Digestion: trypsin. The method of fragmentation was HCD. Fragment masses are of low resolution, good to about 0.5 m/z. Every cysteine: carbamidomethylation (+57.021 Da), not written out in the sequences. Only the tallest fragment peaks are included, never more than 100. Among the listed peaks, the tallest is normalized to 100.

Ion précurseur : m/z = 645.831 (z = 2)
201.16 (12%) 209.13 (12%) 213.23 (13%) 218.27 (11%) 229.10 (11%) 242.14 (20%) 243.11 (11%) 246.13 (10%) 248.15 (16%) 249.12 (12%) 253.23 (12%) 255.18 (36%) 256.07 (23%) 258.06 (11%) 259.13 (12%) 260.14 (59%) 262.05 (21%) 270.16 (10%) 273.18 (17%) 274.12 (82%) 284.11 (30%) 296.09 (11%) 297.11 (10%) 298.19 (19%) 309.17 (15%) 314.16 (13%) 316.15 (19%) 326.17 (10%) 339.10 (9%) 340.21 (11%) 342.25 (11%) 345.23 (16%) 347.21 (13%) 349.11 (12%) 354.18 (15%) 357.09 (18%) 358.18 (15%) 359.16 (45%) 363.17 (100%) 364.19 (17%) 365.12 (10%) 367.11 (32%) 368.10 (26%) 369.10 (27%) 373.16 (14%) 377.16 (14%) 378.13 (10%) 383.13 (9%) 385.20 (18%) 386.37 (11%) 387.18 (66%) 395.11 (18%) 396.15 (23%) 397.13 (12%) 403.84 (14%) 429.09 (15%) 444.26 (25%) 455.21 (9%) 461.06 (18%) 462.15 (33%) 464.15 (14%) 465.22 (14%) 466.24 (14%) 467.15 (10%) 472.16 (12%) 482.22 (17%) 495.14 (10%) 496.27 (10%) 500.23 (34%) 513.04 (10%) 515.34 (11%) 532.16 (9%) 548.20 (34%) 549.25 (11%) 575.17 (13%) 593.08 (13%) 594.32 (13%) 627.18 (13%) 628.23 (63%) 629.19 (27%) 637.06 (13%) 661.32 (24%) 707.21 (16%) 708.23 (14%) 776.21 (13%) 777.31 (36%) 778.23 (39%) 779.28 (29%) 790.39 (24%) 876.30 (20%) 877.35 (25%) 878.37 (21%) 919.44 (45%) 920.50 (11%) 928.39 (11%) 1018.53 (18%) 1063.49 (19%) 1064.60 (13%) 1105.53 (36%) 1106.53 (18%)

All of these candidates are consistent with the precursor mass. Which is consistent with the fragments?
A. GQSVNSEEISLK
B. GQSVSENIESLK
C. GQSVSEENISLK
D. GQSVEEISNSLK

Best fit: D

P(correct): 0.99
What each peak is:
- 260.14: y2
- 919.44: y8
- 1105.53: y10
- 548.20: y5
- 661.32: y6
- 790.39: y7
- 242.14: y2-H2O
- 1018.53: y9
- 1106.53: y10+i
- 273.18: b3
- 354.18: b4-H2O
- 347.21: y3
- 637.06: precursor-H2O^2
- 549.25: y5+i
- 920.50: y8+i